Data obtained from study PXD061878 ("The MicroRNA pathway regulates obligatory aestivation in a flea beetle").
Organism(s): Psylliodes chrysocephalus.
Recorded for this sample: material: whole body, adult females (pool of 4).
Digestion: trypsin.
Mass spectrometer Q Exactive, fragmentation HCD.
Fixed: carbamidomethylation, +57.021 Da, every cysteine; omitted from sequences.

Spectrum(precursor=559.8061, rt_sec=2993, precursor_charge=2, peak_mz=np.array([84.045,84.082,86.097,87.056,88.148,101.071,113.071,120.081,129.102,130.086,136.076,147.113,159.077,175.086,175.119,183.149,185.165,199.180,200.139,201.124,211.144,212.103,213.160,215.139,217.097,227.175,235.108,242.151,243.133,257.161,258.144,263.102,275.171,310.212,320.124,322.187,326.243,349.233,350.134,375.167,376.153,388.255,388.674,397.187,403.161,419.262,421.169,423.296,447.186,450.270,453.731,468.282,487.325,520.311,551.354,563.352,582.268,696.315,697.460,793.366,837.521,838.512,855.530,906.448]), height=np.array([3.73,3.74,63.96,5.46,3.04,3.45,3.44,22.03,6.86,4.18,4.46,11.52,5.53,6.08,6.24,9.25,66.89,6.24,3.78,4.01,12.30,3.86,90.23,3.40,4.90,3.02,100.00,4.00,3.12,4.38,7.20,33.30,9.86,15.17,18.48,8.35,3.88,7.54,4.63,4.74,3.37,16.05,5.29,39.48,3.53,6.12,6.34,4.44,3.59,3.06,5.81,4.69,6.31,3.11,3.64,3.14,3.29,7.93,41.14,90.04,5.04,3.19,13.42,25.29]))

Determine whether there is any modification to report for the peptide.
Modifications to report: none.

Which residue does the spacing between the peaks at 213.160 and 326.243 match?
It works out to 113.083, which fits leucine or isoleucine (L/I) (residue mass 113.084).

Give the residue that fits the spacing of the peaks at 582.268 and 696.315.
The difference is 114.047, which corresponds to asparagine (N), residue mass 114.043.

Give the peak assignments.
{"y1 +R": 175.119, "y2 +F": 322.187, "y4 +ME": 582.268, "y5 +N": 696.315, "y6 +P": 793.366, "y6(2+)": 397.187, "y7 +I": 906.448, "y7(2+)": 453.731, "b2 +VI": 213.160, "b3 +I": 326.243, "b4 +P": 423.296, "y6-17(2+)": 388.674, "b5-17": 520.311, "a2": 185.165, "int(IP-28)": 183.149, "int(II-28)": 199.180, "int(IP)": 211.144, "int(PN)": 212.103, "int(II)": 227.175, "imm(E-18)": 84.045, "imm(L/I)": 86.097, "imm(N)": 87.056, "imm(F)": 120.081}

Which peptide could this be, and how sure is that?
VIIPNMEFR
Estimated confidence: 99%

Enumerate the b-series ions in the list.
b2, b3 and b4.

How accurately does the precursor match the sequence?
The m/z calculates to 559.8050, so the error is +2.0 ppm.

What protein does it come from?
Exportin-2 (PSYICH_LOCUS1093, A0A9P0CFQ9), residues 348 to 356.

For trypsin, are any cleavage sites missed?
No.